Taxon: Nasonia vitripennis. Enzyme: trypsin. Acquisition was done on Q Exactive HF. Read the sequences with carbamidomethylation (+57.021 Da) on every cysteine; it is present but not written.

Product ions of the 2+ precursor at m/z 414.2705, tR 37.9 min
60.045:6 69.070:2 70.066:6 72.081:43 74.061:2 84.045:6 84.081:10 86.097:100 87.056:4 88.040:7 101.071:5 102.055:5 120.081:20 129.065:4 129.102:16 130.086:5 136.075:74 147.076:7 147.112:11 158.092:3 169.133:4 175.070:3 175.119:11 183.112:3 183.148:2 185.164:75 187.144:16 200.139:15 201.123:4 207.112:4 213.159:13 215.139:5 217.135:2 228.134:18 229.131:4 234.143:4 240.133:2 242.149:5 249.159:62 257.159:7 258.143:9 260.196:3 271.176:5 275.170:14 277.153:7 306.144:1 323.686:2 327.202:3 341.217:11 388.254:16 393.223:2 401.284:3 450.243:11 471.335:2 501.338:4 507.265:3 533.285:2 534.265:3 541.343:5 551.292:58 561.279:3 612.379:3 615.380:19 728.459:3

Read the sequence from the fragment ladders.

The neutral mass is 826.526 Da for the 2+ precursor at m/z 414.2705.

y-ion ladder, read starting at the C-terminus, from H2O plus a proton (19.018):
y1 147.112: +128.094 = K
y2 275.170: +128.058 = Q
y3 388.254: +113.084 = L/I
y4 501.338: +113.084 = L/I
y5 615.380: +114.042 = N
y6 728.459: +113.079 = L/I
Between the last y ion and the whole peptide (MH+): 99.07 = V

b ions, from the N-terminus, starting at a proton (1.007):
b2 213.159: +212.152 = a gap that fits L/I + V (order open)
b3 327.202: +114.043 = N

The matched peptide is VINIIQK, calculated mass 826.528 Da. The masses do not tell L from I, so that choice is not read from the ladders.

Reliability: 0.98
Labelled peaks: 147.112 = y1, 275.170 = y2, 388.254 = y3, 501.338 = y4, 615.380 = y5, 728.459 = y6, 213.159 = b2, 327.202 = b3, 129.102 = y1-H2O, 130.086 = y1-NH3, 257.159 = y2-H2O, 258.143 = y2-NH3, 185.164 = a2, 200.139 = int IN-CO, 228.134 = int IN, 242.149 = int IQ, 341.217 = int INI, 72.081 = imm V, 84.045 = imm Q-NH3, 84.081 = imm K-NH3, 86.097 = imm L/I, 87.056 = imm N, 101.071 = imm Q